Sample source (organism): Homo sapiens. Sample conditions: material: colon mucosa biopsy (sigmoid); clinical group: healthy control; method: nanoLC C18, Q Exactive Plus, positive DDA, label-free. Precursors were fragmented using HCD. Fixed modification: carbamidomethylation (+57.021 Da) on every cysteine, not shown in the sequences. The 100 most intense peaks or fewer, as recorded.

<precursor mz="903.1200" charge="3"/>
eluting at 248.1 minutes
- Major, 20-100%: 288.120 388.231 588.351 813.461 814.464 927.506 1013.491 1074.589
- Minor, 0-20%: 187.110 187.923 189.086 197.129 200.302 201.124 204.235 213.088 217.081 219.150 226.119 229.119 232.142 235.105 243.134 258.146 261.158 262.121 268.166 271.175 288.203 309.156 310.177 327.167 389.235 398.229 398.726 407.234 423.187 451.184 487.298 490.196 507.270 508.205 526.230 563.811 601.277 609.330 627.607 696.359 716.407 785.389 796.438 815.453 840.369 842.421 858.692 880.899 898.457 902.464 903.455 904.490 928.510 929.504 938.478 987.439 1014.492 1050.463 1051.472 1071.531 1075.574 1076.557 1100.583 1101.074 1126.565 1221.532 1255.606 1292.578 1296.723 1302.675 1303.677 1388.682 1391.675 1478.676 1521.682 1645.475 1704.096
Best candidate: TDAYGPPSNFLEIDIFNPQTVGVGR
Conf.: almost certain, 99%
Modified residues: none | Chemical formula: C122H183N31O39 | Theoretical neutral mass: 2706.3289 Da | Share of listed intensity explained: 66% | Cleavages seen: 15 of 24 | Protein match: Sorting nexin-12 (SNX12, Q9UMY4) | Residues: 20-44
Peak labels: 189.086: a2, 201.124: int. TV, 217.081: b2, 226.119: int. PQ, 229.119: int. ID, 232.142: y2, 243.134: int. LE, 258.146: int. TVG, 261.158: int. FL, 262.121: int. NF, 288.120: b3, 309.156: int. PQT-H2O, 327.167: int. PQT, 388.231: y4, 389.235: y4 iso1, 398.229: y8-H2O²⁺, 407.234: y8²⁺, 423.187: a4, 451.184: b4, 487.298: y5, 490.196: b5-H2O, 508.205: b5, 588.351: y6, 716.407: y7, 796.438: y8-NH3, 813.461: y8, 814.464: y8 iso1, 927.506: y9, 928.510: y9 iso1, 1050.463: b10, 1051.472: b10 iso1, 1074.589: y10, 1100.583: y20²⁺, 1101.074: y20²⁺ iso1, 1292.578: b12, 1302.675: y12, 1303.677: y12 iso1